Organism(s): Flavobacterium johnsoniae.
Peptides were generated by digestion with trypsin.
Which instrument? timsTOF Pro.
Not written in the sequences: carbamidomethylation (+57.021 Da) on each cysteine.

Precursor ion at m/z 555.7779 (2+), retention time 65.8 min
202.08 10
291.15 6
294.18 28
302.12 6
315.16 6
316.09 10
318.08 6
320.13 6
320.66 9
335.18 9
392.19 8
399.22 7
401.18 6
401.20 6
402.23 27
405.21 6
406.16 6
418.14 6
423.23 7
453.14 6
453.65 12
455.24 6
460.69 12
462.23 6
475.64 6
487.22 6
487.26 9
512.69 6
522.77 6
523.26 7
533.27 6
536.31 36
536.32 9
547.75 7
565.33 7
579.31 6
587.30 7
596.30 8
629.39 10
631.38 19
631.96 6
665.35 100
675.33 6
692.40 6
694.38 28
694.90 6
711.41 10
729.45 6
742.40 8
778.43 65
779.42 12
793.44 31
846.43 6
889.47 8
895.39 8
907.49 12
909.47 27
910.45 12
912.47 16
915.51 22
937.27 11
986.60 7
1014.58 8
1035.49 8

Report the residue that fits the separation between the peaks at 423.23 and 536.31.
It works out to 113.08, which fits leucine or isoleucine (L/I) (residue mass 113.08).

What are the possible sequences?
SNMLELEFK [99%]

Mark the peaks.
* 202.08 = b2
* 294.18 = y2
* 405.21 = y3-H2O
* 423.23 = y3
* 455.24 = y7^2
* 536.31 = y4
* 665.35 = y5
* 778.43 = y6
* 909.47 = y7